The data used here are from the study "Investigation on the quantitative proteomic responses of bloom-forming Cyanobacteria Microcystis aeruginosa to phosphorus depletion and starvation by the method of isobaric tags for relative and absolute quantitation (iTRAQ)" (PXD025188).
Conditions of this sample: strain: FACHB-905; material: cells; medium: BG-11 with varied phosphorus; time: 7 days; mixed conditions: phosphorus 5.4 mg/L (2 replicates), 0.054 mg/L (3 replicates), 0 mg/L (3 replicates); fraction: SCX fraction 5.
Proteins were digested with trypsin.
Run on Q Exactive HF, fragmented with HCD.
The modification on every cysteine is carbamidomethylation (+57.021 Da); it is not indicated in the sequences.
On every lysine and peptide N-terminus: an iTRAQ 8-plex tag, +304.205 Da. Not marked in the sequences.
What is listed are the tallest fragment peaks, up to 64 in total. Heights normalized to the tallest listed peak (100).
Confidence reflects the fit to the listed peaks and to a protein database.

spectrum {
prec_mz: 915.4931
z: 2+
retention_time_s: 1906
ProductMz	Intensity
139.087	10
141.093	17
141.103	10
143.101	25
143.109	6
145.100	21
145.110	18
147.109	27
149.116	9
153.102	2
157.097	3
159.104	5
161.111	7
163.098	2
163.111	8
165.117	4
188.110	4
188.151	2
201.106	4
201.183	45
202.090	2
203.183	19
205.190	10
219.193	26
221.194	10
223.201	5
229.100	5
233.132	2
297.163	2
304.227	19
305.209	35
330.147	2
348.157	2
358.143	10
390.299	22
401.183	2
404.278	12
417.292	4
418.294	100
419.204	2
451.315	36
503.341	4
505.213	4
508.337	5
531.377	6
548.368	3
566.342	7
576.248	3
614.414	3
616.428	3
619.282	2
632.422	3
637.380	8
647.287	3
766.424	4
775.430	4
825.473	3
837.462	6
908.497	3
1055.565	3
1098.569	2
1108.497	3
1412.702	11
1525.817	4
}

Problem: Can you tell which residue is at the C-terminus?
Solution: K, lysine.

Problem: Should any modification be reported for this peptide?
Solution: Modifications to report: none.

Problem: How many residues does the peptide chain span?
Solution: 11 amino acid residues.

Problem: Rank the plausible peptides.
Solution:
1) LPMEFAAEADK 99%

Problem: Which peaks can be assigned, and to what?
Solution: 305.209 -> cleaved tag, 348.157 -> internal-EFA, 358.143 -> internal-PME, 390.299 -> a1, 418.294 -> b1, 451.315 -> y1, 505.213 -> internal-PMEF, 566.342 -> y2, 576.248 -> internal-PMEFA, 637.380 -> y3, 647.287 -> internal-PMEFAA, 766.424 -> y4, 775.430 -> b4, 837.462 -> y5, 908.497 -> y6, 1055.565 -> y7, 1412.702 -> y10

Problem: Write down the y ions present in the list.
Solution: y1, y2, y3, y4, y5, y6, y7 and y10.